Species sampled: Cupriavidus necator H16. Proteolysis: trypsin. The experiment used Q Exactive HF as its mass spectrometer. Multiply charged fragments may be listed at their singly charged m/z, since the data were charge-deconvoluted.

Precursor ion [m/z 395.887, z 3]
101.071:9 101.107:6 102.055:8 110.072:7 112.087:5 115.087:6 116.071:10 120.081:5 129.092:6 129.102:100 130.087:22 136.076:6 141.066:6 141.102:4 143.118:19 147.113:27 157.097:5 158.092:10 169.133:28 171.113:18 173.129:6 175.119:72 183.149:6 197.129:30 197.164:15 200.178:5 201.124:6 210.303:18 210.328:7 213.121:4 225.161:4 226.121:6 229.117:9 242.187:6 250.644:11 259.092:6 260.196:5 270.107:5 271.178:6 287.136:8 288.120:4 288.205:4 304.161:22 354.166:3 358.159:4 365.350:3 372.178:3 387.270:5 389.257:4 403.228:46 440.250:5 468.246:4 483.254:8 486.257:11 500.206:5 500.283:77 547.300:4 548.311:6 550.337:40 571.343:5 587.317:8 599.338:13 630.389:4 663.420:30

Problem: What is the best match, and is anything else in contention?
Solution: KVEELSPVER
Posterior probability: 99%

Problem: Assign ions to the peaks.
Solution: 101.107 is a1; 102.055 is imm. E; 112.087 is imm. R-NH3; 158.092 is y1-NH3; 175.119 is y1; 200.178 is a2; 250.644 is y4++; 287.136 is y2-NH3; 304.161 is y2; 354.166 is int. EEL-H2O; 358.159 is int. VEE; 372.178 is int. EEL; 403.228 is y3; 468.246 is b4-H2O; 483.254 is y4-NH3; 486.257 is b4; 500.283 is y4; 571.343 is a5; 587.317 is y5; 599.338 is b5

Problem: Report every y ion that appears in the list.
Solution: y1, y2, y3, y4 and y5.